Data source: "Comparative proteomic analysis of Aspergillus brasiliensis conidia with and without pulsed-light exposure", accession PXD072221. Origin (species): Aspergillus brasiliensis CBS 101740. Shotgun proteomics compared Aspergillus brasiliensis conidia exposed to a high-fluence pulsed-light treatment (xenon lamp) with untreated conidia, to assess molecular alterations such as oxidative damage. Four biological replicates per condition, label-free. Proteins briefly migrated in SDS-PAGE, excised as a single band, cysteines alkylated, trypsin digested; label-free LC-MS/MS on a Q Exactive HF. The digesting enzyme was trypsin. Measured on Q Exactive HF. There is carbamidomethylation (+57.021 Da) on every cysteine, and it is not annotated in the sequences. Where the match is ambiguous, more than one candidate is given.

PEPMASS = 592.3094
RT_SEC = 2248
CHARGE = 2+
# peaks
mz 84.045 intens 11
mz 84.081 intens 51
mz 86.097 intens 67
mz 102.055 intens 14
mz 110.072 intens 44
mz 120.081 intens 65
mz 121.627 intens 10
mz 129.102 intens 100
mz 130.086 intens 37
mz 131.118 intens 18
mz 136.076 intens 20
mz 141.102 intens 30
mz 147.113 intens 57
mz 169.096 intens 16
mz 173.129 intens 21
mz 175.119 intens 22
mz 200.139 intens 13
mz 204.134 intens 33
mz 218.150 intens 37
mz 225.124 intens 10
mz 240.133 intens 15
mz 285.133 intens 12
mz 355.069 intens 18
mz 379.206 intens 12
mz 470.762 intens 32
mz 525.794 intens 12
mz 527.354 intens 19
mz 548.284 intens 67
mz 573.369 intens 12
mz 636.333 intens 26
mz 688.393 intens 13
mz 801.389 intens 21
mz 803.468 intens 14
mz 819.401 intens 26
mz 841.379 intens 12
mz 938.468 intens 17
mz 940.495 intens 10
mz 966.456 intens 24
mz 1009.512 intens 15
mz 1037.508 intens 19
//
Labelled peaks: y1 +K 147.113, y2 +A 218.150, y6 636.333, b4 548.284, b7 +PSS 819.401, b8 +F 966.456, b9 +A 1037.508, y1-H2O 129.102, y1-NH3 130.086, y2-H2O 200.139, b7-H2O 801.389, a8 938.468, a9 1009.512, imm. K-NH3 84.081, imm. L/I 86.097, imm. F 120.081, imm. Y 136.076
Proposed peptides:
  YRLDPSSFAK 90%
Modified residues: none | Precursor mass error: +0.8 ppm | Share of listed intensity explained: 62% | Protein: Mitochondrial outer membrane protein porin (ASPBRDRAFT_31085, A0A1L9UIC0) | Location: 292-301 | Protein's organism: Aspergillus brasiliensis | Neutral mass: 1182.604 Da